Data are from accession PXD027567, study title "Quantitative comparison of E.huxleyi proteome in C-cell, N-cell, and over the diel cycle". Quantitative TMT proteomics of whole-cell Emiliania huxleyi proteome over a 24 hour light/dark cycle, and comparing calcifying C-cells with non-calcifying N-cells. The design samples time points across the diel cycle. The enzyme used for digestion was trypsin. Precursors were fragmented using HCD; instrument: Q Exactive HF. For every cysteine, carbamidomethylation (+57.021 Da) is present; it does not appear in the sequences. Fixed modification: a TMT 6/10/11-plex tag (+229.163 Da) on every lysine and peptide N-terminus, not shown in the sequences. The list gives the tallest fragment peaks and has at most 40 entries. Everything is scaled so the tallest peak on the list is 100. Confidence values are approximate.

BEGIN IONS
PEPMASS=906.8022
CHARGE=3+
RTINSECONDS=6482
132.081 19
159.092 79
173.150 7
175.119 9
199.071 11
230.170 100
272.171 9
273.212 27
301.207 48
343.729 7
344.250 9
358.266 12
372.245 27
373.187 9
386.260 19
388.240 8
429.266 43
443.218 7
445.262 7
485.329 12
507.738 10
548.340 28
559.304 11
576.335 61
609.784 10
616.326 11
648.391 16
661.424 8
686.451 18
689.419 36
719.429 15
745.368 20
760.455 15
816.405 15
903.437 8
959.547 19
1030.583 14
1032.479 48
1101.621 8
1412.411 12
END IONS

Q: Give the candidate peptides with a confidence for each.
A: ASGNGEASEWLQGTAAGSEGKPR, almost certain

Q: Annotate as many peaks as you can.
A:
159.092 immonium W
175.119 y1
230.170 cleaved tag
272.171 y2
273.212 a1
301.207 b1
343.729 y4^2
388.240 b2
445.262 b3
559.304 b4
616.326 b5
686.451 y4
745.368 b6
816.405 b7
903.437 b8
959.547 y7
1030.583 y8
1032.479 b9
1101.621 y9

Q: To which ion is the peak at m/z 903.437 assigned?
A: m/z 903.437 corresponds to b8, i.e. the first 8 residues (ASGNGEAS), charge 1+.

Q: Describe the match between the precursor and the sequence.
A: The deviation from the calculated m/z of 906.7998 is +2.7 ppm.